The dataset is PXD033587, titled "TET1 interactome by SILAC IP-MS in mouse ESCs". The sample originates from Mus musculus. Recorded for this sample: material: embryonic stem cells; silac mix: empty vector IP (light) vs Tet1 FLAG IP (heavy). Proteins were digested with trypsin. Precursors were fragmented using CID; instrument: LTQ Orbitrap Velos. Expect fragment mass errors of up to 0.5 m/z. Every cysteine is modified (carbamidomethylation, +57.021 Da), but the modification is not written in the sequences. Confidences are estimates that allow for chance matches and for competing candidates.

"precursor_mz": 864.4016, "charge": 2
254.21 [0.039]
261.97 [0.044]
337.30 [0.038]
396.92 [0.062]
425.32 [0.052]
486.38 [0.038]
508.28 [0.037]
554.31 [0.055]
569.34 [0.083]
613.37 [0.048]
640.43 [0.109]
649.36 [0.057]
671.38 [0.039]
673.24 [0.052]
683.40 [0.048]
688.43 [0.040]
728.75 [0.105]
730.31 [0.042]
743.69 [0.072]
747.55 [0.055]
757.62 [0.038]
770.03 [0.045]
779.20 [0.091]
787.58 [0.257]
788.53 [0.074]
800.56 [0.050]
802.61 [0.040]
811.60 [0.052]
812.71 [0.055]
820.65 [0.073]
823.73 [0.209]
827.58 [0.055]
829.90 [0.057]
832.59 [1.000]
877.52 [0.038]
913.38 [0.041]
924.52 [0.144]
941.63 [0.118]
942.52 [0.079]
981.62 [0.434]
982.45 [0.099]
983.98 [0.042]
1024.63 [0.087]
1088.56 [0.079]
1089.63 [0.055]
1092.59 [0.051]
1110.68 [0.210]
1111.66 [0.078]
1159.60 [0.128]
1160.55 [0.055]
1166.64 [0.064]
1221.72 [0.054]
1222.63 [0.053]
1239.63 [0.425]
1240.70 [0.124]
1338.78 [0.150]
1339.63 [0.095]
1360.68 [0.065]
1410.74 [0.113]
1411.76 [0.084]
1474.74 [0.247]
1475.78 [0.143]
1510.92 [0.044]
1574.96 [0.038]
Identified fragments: 254.21 y2 +VK[Label:13C(6)15N(2)] | 569.34 y5 +AED | 640.43 y6 +A | 787.58 y7 +F | 924.52 y8 +H | 981.62 y9 +G | 1110.68 y10 +E | 1239.63 y11 +E | 1338.78 y12 +V | 743.69 y13^2 +M[Oxidation] | 779.20 y14^2 +A | 747.55 b7 | 941.63 b9 +GH | 1088.56 b10 +F | 1159.60 b11 +A | 1474.74 b14 +AED | 1092.59 y10-18 | 1221.72 y11-18 | 730.31 b7-17 | 788.53 y7 iso1 | 942.52 b9 iso1 | 982.45 y9 iso1 | 1089.63 b10 iso1 | 1111.66 y10 iso1 | 1160.55 b11 iso1 | 1240.70 y11 iso1 | 1339.63 y12 iso1 | 1475.78 b14 iso1
Interpretation: GNAM[Oxidation]VEEGHFAAEDVK[Label:13C(6)15N(2)]
Estimated confidence: very strong, 99%
Not ruled out: -
Mods: oxidation on M4 and a heavy SILAC label on K16
Protein: Spectrin alpha chain, non-erythrocytic 1 (Sptan1, P16546)
Neutral mass: 1726.789 Da
Residues whose order the peaks leave open: G1-N2, A12-D14, V15-K16